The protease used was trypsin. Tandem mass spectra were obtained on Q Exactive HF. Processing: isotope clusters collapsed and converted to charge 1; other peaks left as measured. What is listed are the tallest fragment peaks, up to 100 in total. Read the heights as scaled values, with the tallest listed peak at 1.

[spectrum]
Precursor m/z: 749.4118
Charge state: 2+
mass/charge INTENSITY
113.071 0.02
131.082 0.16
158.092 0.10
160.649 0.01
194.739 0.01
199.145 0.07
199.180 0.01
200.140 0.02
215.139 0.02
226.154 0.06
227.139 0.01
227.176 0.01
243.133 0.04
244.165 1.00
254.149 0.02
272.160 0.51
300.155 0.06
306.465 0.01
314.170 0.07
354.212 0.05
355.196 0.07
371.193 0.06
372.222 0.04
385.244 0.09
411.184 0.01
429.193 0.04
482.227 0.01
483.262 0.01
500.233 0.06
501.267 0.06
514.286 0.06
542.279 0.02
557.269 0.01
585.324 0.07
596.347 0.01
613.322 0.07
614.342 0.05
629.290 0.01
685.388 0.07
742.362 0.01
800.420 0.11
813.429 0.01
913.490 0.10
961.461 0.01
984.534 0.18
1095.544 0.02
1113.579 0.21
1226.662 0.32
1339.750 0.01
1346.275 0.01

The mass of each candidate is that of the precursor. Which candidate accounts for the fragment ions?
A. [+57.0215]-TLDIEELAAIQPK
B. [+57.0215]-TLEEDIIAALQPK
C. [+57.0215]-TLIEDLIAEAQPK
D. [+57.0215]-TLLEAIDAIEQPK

Result: D, [+57.0215]-TLLEAIDAIEQPK.

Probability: 0.85
Identified fragments: a1 (131.082) | int LL-CO (199.180) | int LE-CO (215.139) | y2-H2O (226.154) | y2-NH3 (227.139) | int LL (227.176) | int LE (243.133) | y2 (244.165) | b2-H2O (254.149) | b2 (272.160) | int AID (300.155) | int LEA (314.170) | y3-H2O (354.212) | y3-NH3 (355.196) | int IEQ (371.193) | y3 (372.222) | b3 (385.244) | y4 (501.267) | b4 (514.286) | b5 (585.324) | y6 (685.388) | y7 (800.420) | b7 (813.429) | y8 (913.490) | y9 (984.534) | y10 (1113.579) | y11 (1226.662) | y12 (1339.750)